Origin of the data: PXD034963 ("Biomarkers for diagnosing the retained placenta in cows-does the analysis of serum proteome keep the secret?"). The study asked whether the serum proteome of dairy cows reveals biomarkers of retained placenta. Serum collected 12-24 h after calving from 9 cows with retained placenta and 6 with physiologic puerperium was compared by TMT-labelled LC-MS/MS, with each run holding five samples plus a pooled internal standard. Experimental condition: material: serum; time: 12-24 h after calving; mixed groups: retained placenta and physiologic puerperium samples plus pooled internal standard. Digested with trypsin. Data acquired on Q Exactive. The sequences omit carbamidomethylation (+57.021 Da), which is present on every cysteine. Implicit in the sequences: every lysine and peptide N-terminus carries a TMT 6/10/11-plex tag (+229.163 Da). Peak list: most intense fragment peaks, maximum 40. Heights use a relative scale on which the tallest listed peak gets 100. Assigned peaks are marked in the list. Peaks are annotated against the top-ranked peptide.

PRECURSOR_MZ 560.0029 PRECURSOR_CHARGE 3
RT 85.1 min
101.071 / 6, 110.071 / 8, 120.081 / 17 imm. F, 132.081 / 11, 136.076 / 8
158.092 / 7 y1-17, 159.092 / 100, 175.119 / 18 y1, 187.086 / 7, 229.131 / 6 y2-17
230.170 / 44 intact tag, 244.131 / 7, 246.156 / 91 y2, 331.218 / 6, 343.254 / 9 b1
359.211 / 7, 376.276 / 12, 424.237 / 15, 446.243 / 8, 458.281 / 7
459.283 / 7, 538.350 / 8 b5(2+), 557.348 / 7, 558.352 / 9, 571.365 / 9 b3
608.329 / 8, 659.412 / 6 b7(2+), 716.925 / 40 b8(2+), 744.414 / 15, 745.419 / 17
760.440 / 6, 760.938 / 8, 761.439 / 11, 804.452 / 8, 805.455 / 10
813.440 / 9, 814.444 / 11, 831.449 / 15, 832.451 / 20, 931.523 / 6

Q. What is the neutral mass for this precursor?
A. Evaluating 3 × (m/z − 1.00728) gives 1676.987 Da.

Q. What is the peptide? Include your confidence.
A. {"LLDKFIEDAR": "very strong"}

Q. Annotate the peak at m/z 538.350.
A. For m/z 538.350, the assignment is b5(2+): the first 5 residues (LLDKF), charge 2+.

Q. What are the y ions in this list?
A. y1 and y2.